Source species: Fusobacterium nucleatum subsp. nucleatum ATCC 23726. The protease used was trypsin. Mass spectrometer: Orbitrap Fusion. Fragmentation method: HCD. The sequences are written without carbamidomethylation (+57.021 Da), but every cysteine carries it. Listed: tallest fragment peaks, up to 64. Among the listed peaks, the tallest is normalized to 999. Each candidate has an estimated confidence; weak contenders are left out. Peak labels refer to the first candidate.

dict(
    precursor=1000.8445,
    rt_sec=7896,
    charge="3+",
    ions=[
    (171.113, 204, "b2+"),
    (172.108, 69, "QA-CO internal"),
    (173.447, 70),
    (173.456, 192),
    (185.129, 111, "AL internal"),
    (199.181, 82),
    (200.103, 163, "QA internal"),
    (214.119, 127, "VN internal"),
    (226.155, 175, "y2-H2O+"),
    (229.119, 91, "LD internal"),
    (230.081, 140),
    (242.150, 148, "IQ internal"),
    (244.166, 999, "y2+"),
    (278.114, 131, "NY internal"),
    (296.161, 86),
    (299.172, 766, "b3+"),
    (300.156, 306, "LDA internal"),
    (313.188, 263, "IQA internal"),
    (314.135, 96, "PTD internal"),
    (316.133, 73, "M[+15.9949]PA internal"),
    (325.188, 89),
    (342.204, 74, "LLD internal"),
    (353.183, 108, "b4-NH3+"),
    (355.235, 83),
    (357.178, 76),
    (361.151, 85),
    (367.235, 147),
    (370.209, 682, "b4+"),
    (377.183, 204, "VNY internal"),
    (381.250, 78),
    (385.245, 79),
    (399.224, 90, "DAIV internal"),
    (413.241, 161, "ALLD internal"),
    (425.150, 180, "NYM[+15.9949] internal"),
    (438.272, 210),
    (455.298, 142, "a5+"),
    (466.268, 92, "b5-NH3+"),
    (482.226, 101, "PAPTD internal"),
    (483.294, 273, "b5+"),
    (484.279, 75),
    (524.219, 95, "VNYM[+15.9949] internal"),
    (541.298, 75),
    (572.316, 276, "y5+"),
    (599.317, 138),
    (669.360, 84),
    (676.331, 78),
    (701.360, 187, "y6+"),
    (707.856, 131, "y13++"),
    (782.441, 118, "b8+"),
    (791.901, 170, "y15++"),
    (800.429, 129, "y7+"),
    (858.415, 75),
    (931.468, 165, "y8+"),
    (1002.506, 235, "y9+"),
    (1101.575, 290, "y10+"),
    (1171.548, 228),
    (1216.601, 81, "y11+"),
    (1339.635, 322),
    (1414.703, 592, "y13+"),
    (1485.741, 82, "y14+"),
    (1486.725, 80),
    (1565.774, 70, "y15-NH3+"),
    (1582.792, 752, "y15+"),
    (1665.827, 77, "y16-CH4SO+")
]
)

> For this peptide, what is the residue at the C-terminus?
The residue is lysine (K).

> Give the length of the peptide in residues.
The peptide has 28 residues.

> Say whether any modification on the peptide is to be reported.
Yes, it is modified: oxidation on M13.

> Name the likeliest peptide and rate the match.
GIQALLDAIVNYM[+15.9949]PAPTDVAMVEGRDPK
Posterior probability: 99%
Also possible: -

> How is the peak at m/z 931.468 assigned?
The identity of the m/z 931.468 peak is y8+: the last 8 residues (MVEGRDPK), charge 1+.

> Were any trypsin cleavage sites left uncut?
1 in total, after R25.

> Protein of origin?
Elongation factor G (fusA, Q8R602), residues 268 to 295.